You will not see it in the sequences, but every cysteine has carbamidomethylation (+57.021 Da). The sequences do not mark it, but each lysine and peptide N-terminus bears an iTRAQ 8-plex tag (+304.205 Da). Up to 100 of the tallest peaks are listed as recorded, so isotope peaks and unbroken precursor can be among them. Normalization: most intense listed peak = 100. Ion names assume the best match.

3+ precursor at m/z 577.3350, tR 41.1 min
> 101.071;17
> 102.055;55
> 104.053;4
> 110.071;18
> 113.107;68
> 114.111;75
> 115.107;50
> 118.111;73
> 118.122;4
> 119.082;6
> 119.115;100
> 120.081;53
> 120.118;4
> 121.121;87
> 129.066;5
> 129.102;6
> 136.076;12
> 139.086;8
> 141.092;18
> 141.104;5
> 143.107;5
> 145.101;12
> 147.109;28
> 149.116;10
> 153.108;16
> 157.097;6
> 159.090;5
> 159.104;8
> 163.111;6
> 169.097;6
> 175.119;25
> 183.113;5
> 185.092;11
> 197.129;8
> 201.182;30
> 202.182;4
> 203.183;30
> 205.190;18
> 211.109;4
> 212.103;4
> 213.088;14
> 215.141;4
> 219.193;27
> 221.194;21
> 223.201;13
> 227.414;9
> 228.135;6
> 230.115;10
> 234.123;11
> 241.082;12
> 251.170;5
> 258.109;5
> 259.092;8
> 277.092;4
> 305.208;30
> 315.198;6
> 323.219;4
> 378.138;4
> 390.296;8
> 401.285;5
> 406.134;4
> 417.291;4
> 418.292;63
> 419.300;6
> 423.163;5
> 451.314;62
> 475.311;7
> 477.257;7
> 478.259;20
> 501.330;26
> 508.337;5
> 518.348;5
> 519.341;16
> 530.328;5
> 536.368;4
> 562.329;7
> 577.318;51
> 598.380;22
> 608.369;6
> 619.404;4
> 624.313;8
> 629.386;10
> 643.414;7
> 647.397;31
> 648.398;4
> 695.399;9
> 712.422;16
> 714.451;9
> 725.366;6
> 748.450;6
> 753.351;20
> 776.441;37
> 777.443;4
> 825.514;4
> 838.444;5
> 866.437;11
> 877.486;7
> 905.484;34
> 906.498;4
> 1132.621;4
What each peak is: y1 451.314; y2 598.380; y3 712.422; y4 825.514; b1 418.292; b2 519.341; b3 647.397; b4 776.441; b5 905.484; b7 1132.621; y3-NH3 695.399; b2-H2O 501.330; b3-H2O 629.386; a1 390.296; a3 619.404; a4 748.450; a5 877.486; imm. Q 101.071; imm. E 102.055; cleaved tag 305.208; reporter 113.107; reporter 114.111; reporter 115.107; reporter 118.111; reporter 118.122; reporter 119.115; reporter 120.118; reporter 121.121; b3 isotope 648.398; b4 isotope 777.443
Possible peptides:
* LTQEEINFK	99%
Modified residues: only the fixed ones
Elemental formula: C64[13C]14H128N18[15N]2O23
Precursor error: -2.3 ppm
Cleavages seen: 8 of 8
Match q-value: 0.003
Order taken from the database: none

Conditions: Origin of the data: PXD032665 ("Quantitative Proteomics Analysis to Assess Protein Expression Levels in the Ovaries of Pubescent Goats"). Sample source (organism): Capra hircus. The digestion used trypsin. MS/MS acquired on Q Exactive HF.